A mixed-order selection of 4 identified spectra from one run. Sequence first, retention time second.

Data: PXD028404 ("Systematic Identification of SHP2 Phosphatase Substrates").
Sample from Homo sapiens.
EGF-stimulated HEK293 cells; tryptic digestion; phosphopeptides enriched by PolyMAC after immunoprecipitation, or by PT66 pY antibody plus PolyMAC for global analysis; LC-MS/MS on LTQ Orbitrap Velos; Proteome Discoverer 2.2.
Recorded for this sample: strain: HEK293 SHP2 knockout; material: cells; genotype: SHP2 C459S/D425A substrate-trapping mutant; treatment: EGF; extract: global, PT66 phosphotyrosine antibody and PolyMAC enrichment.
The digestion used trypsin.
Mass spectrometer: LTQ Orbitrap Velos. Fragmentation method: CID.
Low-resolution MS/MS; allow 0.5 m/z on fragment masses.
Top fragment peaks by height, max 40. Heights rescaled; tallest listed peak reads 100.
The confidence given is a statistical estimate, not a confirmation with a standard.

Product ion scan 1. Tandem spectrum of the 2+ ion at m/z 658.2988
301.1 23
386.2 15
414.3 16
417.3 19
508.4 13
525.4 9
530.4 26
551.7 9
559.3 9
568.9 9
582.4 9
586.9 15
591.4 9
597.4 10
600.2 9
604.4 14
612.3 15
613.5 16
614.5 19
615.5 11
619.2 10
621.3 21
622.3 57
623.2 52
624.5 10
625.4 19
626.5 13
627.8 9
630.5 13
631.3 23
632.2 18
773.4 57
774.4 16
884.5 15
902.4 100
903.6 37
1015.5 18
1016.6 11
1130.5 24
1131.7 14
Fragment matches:
417.3	y3
530.4	y4
773.4	y5
902.4	y6
1015.5	y7
508.4	y7 2+
1130.5	y8
301.1	b3
414.3	b4
884.5	y6-H2O
525.4	b5-H2O
386.2	a4
774.4	y5 iso1
903.6	y6 iso1
1016.6	y7 iso1
1131.7	y8 iso1
Proposed peptide: GQDIEY[+79.9663]IEIR [confident]
RT (min): 44.1

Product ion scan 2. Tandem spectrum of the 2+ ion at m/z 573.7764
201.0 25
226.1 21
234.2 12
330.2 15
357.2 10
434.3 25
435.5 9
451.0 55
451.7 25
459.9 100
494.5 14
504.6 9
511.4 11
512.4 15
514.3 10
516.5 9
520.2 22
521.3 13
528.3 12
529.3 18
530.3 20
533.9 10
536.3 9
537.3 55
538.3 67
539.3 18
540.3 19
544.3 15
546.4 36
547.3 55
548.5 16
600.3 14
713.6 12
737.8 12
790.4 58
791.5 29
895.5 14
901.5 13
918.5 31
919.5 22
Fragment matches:
234.2	y2
434.3	y4
547.3	y5
790.4	y6
918.5	y7
459.9	y7 2+
516.5	y8 2+
357.2	b3
600.3	b4
529.3	y5-H2O
791.5	y6 iso1
919.5	y7 iso1
Proposed peptide: DLQY[+79.9663]ITVSK [confident]
RT (min): 38.4

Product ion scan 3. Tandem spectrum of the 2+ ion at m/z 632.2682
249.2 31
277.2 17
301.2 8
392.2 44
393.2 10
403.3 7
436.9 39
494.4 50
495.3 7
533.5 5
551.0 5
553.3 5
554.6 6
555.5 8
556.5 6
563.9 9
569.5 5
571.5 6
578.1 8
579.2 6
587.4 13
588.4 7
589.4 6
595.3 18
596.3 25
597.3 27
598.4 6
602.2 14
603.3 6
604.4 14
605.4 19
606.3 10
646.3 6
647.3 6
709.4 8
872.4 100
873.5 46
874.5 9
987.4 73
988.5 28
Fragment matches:
403.3	y3
646.3	y4
872.4	y6
436.9	y6 2+
987.4	y7
494.4	y7 2+
551.0	y8 2+
277.2	b2
392.2	b3
249.2	a2
393.2	b3 iso1
873.5	y6 iso1
988.5	y7 iso1
Proposed peptide: YLDPEY[+79.9663]IDR [confident]
RT (min): 41.7

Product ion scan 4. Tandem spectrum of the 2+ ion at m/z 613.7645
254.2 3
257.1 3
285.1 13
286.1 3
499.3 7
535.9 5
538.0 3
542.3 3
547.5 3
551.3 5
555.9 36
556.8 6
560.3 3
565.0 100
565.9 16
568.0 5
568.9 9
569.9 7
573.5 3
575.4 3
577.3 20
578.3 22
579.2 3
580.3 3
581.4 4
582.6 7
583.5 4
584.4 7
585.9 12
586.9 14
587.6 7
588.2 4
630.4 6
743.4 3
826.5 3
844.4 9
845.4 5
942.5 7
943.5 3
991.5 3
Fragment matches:
942.5	y7
285.1	b2
630.4	b5
499.3	y4-H3PO4
844.4	y7-H3PO4
991.5	y8-H3PO4
257.1	a2
565.0	prec-H3PO4 2+
845.4	y7-H3PO4 iso1
943.5	y7 iso1
Proposed peptide: HFTEDIQT[+79.9663]R [confident]
RT (min): 26.4